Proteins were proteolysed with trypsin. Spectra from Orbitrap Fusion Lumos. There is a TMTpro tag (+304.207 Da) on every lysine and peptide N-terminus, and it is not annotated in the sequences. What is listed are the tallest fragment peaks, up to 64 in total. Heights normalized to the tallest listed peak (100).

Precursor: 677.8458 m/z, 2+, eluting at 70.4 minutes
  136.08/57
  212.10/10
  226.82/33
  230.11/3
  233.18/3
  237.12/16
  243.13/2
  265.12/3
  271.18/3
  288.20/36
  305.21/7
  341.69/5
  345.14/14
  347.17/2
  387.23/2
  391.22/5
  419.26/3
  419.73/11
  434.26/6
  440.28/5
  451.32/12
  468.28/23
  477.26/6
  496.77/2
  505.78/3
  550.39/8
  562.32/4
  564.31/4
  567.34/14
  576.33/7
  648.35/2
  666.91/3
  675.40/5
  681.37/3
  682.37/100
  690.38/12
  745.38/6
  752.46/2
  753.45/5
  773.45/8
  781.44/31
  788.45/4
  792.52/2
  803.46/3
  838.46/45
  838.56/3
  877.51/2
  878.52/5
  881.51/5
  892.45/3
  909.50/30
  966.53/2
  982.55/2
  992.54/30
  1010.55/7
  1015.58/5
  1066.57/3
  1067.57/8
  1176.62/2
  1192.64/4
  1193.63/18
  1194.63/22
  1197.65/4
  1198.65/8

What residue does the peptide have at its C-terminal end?
Tyrosine, symbol Y.

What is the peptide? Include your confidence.
1. YVDVGATYY 99%

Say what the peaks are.
136.08 = imm. Y; 212.10 = GAT-18 internal; 230.11 = GAT internal; 237.12 = TY-28 internal; 265.12 = TY internal; 305.21 = whole tag; 345.14 = y(2); 440.28 = a(1); 468.28 = b(1); 567.34 = b(2); 682.37 = b(3); 753.45 = a(4); 781.44 = b(4); 838.46 = b(5); 881.51 = a(6); 909.50 = b(6); 982.55 = a(7); 992.54 = b(7)-18; 1010.55 = b(7)